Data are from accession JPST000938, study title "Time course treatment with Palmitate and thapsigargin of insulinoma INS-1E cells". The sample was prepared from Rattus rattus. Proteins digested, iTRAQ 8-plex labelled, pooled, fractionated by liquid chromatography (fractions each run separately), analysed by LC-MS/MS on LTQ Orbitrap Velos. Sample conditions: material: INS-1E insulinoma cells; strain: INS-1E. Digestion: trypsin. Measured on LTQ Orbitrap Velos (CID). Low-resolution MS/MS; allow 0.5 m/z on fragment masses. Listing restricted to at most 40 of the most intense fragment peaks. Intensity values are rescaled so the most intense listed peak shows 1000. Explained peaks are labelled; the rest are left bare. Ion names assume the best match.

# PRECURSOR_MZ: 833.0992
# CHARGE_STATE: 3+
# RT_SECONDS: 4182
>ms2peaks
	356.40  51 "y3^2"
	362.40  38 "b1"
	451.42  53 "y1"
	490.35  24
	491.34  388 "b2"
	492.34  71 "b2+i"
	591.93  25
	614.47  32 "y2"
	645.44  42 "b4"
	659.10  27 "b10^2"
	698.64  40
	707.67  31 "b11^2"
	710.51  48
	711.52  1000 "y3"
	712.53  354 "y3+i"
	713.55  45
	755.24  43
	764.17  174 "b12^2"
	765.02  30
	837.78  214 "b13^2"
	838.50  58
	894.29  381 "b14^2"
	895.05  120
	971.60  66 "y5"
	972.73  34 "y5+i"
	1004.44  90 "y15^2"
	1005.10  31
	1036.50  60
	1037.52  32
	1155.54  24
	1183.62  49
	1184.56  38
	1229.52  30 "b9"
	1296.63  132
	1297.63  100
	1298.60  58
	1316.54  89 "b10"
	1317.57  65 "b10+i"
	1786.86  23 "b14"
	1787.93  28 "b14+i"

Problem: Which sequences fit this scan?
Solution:
1) (itraq8)-GEPGPPDC(cam)DSPLFLPYK(itraq8), probability 99%